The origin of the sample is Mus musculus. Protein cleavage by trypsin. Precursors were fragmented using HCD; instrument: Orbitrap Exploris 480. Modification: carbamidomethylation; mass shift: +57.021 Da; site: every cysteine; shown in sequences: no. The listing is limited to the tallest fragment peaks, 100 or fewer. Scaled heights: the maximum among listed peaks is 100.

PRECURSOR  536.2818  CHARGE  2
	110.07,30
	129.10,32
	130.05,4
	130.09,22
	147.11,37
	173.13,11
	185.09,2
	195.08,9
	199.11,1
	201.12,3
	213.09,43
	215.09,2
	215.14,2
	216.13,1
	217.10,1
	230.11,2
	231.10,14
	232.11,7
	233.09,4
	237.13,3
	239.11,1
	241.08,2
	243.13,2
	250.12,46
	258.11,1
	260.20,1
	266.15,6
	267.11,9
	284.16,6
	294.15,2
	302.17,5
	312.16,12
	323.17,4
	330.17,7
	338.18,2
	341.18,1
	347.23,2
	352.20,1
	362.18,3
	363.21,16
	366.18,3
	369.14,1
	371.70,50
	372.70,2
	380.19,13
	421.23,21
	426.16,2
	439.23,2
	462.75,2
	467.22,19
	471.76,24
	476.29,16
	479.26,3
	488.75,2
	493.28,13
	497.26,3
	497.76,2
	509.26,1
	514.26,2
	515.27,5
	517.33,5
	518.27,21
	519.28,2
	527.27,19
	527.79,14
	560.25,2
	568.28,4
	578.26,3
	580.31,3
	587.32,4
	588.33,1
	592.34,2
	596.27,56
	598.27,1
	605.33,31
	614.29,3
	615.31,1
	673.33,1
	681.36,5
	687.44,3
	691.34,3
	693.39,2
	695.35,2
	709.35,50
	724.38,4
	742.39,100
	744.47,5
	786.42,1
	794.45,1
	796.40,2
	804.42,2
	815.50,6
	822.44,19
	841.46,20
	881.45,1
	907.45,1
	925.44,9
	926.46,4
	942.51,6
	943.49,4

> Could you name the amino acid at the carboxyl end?
Arginine, symbol R.

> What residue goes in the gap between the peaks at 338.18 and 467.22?
A residue mass of 129.04, that of glutamate (E), matches the observed gap of 129.04.

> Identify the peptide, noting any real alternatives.
ETVFKEYR
Confidence: strong
Also possible: n/a

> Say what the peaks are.
- y5, 742.39
- y5++, 371.70
- b2-H2O, 213.09
- b5, 605.33
- y7++, 471.76
- y6++, 421.23
- y6, 841.46
- y3, 467.22
- prec-H2O++, 527.27
- internal-TVFK, 476.29
- b2, 231.10
- b3-H2O, 312.16
- b3, 330.17
- y7, 942.51
- a3, 302.17
- internal-FKEY, 568.28
- b5-H2O, 587.32
- y5-H2O, 724.38
- y2, 338.18
- y7-H2O++, 462.75

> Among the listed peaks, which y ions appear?
y2, y3, y5, y6 and y7.

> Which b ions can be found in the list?
b2, b3 and b5.

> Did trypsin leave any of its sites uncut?
1; cleavage was missed after K5.

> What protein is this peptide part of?
Nexilin (Nexn, Q7TPW1), residues 230 to 237.